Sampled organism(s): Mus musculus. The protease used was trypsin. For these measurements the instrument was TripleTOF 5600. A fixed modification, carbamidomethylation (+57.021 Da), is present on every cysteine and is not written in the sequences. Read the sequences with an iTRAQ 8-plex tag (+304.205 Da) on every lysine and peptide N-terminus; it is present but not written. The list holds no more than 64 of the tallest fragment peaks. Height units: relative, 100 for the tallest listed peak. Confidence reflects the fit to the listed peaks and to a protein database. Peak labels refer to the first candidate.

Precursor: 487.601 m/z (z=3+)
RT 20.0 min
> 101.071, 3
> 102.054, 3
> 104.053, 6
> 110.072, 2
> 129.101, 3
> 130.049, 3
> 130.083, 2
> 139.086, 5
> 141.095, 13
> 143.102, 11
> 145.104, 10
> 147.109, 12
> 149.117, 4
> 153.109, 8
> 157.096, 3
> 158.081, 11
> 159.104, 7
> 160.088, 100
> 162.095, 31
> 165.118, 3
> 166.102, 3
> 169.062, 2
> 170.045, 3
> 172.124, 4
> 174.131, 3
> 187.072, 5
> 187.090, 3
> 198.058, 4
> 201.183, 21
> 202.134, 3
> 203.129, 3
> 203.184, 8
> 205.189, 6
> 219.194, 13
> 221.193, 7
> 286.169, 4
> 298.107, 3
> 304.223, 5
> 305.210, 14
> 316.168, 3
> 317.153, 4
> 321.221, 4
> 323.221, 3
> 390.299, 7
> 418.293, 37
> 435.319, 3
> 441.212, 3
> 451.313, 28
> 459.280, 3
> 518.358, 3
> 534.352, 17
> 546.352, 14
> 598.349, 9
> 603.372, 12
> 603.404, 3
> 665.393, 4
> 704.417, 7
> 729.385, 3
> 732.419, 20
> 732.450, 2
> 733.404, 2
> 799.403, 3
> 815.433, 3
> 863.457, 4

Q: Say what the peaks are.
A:
  101.071 Q immonium
  102.054 E immonium
  104.053 M immonium
  305.210 whole tag
  390.299 a1
  418.293 b1
  451.313 y1
  518.358 a2
  534.352 y2-CH4SO
  546.352 b2
  598.349 y2
  603.372 b3
  665.393 y3-CH4SO
  704.417 a4
  729.385 y3
  732.419 b4
  863.457 b5

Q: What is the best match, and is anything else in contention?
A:
- LQGEMM(ox)K: confident

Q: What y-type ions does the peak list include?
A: y1, y2 and y3.

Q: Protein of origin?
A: Vesicle-associated membrane protein-associated protein A (Vapa, Q9WV55), residues 182 to 188.

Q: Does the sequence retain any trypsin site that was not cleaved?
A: The peptide contains none.